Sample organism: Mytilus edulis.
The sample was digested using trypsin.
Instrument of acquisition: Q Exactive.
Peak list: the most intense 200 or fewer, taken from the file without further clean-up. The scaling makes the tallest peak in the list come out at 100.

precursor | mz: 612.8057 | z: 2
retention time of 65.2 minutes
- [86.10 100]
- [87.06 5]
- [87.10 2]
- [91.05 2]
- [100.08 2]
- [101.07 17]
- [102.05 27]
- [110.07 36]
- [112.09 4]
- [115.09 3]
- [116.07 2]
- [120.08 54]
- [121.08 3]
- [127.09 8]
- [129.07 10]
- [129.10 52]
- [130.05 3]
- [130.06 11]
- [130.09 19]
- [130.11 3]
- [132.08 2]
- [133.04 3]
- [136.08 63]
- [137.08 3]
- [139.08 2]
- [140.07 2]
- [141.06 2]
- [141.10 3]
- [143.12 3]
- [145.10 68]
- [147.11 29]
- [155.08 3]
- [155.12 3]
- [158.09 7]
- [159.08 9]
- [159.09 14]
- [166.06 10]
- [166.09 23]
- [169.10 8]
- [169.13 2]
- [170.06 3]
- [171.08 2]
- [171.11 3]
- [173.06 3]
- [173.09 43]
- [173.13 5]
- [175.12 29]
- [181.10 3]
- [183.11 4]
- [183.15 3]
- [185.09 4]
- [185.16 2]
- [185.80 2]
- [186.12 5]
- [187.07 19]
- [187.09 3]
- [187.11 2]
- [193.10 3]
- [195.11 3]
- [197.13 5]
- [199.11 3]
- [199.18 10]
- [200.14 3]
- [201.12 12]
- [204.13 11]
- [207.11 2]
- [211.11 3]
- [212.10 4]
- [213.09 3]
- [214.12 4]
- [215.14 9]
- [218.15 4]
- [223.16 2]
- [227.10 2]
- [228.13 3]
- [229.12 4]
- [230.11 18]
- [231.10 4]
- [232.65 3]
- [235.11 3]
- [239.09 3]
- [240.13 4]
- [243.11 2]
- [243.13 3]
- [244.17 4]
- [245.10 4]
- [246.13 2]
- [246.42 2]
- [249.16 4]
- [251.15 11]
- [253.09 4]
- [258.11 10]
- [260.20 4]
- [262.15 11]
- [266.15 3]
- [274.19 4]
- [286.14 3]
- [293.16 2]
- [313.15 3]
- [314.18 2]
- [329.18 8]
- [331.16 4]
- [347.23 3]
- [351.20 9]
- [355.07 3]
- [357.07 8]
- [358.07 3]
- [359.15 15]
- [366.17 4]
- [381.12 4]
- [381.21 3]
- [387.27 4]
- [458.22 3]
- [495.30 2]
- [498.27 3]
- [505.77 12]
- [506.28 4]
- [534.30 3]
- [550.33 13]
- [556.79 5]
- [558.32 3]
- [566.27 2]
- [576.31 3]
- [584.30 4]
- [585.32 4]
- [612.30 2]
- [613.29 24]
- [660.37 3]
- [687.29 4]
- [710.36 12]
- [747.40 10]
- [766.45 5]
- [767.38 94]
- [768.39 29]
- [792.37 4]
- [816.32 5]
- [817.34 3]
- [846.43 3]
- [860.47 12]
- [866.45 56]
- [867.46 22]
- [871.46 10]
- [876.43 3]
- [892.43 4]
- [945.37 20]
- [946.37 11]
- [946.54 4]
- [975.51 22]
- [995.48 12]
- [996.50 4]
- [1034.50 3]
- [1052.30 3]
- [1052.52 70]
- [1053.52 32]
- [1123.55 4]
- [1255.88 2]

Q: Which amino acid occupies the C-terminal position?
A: R (arginine).

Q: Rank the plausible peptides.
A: TAGEVGC[Carbamidomethyl]YLVR (99%)

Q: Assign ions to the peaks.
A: 86.10 = imm. L/I; 87.10 = imm. L/I 13C; 101.07 = int. AG-CO; 102.05 = imm. E; 112.09 = imm. R-NH3; 129.07 = int. AG; 133.04 = imm. C(cam); 136.08 = imm. Y; 137.08 = imm. Y 13C; 145.10 = a2; 155.08 = b2-H2O; 158.09 = y1-NH3; 159.08 = int. GE-CO; 173.09 = b2; 175.12 = y1; 187.07 = int. GE; 201.12 = int. EV-CO; 211.11 = int. EV-H2O; 212.10 = b3-H2O; 229.12 = int. EV; 230.11 = b3; 258.11 = int. AGE; 274.19 = y2; 286.14 = int. GEV; 331.16 = a4; 359.15 = b4; 381.12 = int. GC[Carbamidomethyl]Y; 387.27 = y3; 458.22 = b5; 550.33 = y4; 710.36 = y5; 767.38 = y6; 768.39 = y6 13C; 866.45 = y7; 867.46 = y7 13C; 995.48 = y8; 1034.50 = y9-H2O; 1052.52 = y9; 1053.52 = y9 13C; 1123.55 = y10

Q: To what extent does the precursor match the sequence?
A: A theoretical m/z of 612.8057 puts the error at 0.0 ppm.

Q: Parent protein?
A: RASA1 (MEDL_58062, A0A8S3UQZ3), residues 76 to 86.

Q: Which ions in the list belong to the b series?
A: b2, b3, b4 and b5.

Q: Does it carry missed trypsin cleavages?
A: None.